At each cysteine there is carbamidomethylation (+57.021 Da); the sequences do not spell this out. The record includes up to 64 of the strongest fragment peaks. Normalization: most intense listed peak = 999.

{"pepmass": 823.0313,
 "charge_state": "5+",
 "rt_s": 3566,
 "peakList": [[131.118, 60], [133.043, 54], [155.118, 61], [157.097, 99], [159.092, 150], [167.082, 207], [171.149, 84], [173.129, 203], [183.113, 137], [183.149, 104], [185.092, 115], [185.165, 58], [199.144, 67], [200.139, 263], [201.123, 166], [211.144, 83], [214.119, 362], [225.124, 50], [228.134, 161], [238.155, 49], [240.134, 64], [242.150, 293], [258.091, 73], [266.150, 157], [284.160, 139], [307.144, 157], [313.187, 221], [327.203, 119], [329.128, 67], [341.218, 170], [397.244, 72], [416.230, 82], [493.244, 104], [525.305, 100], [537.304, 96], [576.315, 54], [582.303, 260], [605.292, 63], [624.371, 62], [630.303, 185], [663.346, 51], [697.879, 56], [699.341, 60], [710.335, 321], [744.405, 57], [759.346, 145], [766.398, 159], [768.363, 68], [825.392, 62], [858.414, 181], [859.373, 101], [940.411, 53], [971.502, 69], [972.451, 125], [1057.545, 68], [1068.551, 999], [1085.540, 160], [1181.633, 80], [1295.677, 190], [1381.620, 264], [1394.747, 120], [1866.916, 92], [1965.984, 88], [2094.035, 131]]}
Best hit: VTGWGNLKETWTGHIGEVQPSVLQVVNLPIVEHSVCK
Estimated confidence: 90%
Modified residues: only the fixed ones; Elemental formula: C185H292N50O54S; Backbone bonds with an ion: 14 of 36; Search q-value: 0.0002; Species: Equus caballus; Residues the ladder does not order: V1-T2, G3-E17, P20-V25, S34-V35, C36-K37
Peak assignments:
mz,ion
133.043,imm. C(cam)
159.092,imm. W
173.129,a2
183.113,b2-H2O
201.123,b2
240.134,b3-H2O
266.150,PSV-H2O internal
284.160,PSV internal
307.144,y2
313.187,VVN internal
327.203,QVV internal
341.218,VLQ internal
397.244,PSVL internal
493.244,y4
525.305,PSVLQ internal
576.315,PIVEH internal
624.371,PSVLQV internal
630.303,y5
663.346,PIVEHS internal
697.879,y12++
759.346,y6
858.414,y7
971.502,y8
1068.551,y9
1181.633,y10
1295.677,y11
1394.747,y12
1866.916,b17
1965.984,b18
2094.035,b19

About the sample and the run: The specimen is from Equus caballus. Conditions of this sample: material: synovial fluid; health: osteoarthritis; extract: ProteoMiner low-abundance protein enrichment, on-bead tryptic digest. Digest: trypsin. The peptides were measured on Q Exactive.